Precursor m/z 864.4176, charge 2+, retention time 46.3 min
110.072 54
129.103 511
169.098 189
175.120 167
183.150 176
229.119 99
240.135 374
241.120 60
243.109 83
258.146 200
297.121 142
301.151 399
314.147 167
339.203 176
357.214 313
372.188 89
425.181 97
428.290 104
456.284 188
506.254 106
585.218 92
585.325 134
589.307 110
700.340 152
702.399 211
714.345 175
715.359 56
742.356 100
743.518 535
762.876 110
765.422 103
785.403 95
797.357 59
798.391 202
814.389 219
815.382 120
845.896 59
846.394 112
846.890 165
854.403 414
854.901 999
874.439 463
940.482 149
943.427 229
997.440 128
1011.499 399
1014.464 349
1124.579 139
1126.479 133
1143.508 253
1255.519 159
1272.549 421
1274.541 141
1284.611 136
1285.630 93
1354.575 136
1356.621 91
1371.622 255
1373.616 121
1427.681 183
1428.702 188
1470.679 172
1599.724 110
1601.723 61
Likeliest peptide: KEVVEEAENGRDAPAN
Chance of being right: 99%
PTMs: none | Theoretical neutral mass: 1726.8122 Da | Mass error: +4.9 ppm | Bonds covered: 13 of 15 | Protein match: Prothymosin alpha (PTMA, P06454) | Location: 21-36
Annotation: AP internal = 169.098; EV internal = 229.119; b_2-H2O = 240.135; b_2-NH3 = 241.120; b_2 = 258.146; y_3 = 301.151; b_3-H2O = 339.203; b_3 = 357.214; y_4 = 372.188; a_4 = 428.290; b_4 = 456.284; b_5 = 585.325; y_7 = 700.340; b_13²⁺ = 714.345; b_14²⁺ = 762.876; b_7 = 785.403; y_8-NH3 = 797.357; b_15²⁺ = 798.391; y_8 = 814.389; y_9 = 943.427; y_10-NH3 = 997.440; y_10 = 1014.464; y_11-NH3 = 1126.479; y_11 = 1143.508; y_12-NH3 = 1255.519; y_12 = 1272.549; y_13 = 1371.622; b_13 = 1427.681; y_14 = 1470.679; y_15 = 1599.724

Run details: In terms of species, the sample is from Homo sapiens. Fragmentation: HCD.